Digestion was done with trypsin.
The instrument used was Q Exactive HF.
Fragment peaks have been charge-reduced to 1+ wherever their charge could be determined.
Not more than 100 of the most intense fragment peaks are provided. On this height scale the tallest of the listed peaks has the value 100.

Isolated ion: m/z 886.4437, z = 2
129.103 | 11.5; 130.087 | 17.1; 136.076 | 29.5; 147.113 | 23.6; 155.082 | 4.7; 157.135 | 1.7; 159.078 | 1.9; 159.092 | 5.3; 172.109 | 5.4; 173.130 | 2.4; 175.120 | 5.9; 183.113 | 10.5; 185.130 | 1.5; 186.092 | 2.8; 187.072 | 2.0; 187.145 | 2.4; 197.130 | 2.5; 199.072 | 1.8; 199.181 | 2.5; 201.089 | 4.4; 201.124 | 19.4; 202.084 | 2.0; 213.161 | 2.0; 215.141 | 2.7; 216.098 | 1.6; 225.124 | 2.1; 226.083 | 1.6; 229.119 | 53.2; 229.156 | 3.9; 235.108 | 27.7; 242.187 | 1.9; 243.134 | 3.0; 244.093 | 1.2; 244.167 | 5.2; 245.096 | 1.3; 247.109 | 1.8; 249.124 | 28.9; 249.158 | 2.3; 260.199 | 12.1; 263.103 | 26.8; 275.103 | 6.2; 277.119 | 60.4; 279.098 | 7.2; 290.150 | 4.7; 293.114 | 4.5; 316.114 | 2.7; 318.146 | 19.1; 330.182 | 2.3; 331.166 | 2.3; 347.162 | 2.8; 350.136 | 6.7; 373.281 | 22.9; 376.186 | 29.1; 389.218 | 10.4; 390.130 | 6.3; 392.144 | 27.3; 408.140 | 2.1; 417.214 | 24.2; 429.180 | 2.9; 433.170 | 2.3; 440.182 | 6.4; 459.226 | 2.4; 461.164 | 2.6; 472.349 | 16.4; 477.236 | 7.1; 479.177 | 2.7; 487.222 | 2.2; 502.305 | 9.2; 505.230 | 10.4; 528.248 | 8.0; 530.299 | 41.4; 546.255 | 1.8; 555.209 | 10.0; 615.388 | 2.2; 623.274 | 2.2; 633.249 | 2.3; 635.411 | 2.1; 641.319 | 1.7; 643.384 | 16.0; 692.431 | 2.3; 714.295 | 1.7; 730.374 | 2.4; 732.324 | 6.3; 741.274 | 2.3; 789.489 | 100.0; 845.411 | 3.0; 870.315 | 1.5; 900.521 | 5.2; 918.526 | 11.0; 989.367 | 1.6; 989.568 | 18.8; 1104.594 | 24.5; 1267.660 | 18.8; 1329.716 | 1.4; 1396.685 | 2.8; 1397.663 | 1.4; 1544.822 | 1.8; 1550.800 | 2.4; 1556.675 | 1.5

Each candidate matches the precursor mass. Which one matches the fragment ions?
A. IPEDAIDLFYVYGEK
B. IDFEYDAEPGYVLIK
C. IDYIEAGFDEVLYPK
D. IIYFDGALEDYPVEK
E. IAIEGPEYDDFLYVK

B fits best.

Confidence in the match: 99%
Fragment matches: 789.489 = y7+; 277.119 = int. FE; 229.119 = b2+; 530.299 = int. PGYVL; 136.076 = immonium Y; 376.186 = b3+; 249.124 = int. FE-CO; 235.108 = int. DF-CO; 392.144 = int. DFE; 263.103 = int. DF; 1104.594 = y10+; 417.214 = int. PGYV; 147.113 = y1+; 373.281 = y3+; 201.124 = a2+; 318.146 = int. PGY; 1267.660 = y11+; 989.568 = y9+; 130.087 = y1-NH3+; 472.349 = y4+; 643.384 = int. PGYVLI; 260.199 = y2+; 129.103 = y1-H2O+; 918.526 = y8+; 505.230 = b4+; 555.209 = int. DFEY; 279.098 = int. YD; 477.236 = a4+; 350.136 = int. YDA; 440.182 = int. FEY; 390.130 = int. EYD-H2O; 275.103 = int. EY-H2O; 900.521 = y8-H2O+; 155.082 = int. PG; 293.114 = int. EY; 201.089 = int. AE; 1396.685 = y12+; 316.114 = int. DAE; 479.177 = int. EYDA; 692.431 = y6+; 487.222 = b4-H2O+; 635.411 = y5+; 408.140 = int. EYD; 213.161 = int. VL; 187.072 = int. DA; 242.187 = y2-H2O+; 159.078 = int. DA-CO